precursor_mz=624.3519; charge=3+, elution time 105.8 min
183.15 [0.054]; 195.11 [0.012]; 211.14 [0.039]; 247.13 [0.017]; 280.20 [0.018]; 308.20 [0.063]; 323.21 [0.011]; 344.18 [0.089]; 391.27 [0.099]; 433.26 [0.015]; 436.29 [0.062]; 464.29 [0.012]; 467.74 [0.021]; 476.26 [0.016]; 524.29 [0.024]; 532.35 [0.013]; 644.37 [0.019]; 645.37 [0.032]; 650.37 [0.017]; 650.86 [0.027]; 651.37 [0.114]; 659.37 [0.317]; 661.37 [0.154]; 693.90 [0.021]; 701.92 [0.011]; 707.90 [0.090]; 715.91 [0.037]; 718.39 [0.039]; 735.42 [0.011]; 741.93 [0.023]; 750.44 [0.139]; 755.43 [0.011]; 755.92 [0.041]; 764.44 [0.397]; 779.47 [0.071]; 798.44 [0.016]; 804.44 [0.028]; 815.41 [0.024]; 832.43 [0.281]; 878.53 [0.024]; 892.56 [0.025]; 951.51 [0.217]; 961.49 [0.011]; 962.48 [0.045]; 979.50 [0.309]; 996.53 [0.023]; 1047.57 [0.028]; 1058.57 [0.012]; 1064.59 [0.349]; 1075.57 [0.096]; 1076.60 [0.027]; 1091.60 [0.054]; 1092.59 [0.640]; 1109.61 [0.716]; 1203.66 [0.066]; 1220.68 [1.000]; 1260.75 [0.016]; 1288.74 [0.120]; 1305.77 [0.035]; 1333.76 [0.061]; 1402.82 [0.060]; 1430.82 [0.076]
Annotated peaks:
m/z 247.13: y2
m/z 344.18: y3
m/z 651.37: y6
m/z 779.47: y7
m/z 892.56: y8
m/z 433.26: b3
m/z 661.37: b5
m/z 718.39: b6
m/z 832.43: b7
m/z 979.50: b8
m/z 1092.59: b9
m/z 1220.68: b10
m/z 659.37: b11^2
m/z 707.90: b12^2
m/z 764.44: b13^2
m/z 815.41: b7-NH3
m/z 961.49: b8-H2O
m/z 962.48: b8-NH3
m/z 1203.66: b10-NH3
m/z 650.37: b11-H2O^2
m/z 650.86: b11-NH3^2
m/z 755.43: b13-H2O^2
m/z 755.92: b13-NH3^2
m/z 804.44: a7
m/z 951.51: a8
m/z 1064.59: a9
m/z 183.15: internal-PI-CO
m/z 195.11: internal-PP
m/z 211.14: internal-PI
m/z 308.20: internal-PPI
m/z 323.21: internal-KPP
m/z 436.29: internal-LKPP
ID: YLRLDGNFLKPPIPLD (confidence 99%)
Chemical formula: C89H139N21O23
Calculated monoisotopic mass: 1870.0353 Da
Mass error: -0.7 ppm
Share of listed intensity explained: 71%
Cleavages seen: 11 of 15
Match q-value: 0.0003
Source protein: Prolargin (Prelp, Q9JK53)
Measured neutral mass: 1870.034 Da
Termini: one end was not made by the enzyme
Order not fixed by the main ion series: Y1-R3, L4-D5, L15-D16

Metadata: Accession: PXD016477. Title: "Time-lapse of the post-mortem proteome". The sample was obtained from Mus musculus. Recorded for this sample: strain: CBB6F1; material: mandible (dentary); genotype: wild type; treatment: post-mortem at 21 °C; time: 24 h post-mortem. Protease: trypsin. Instrument | Q Exactive.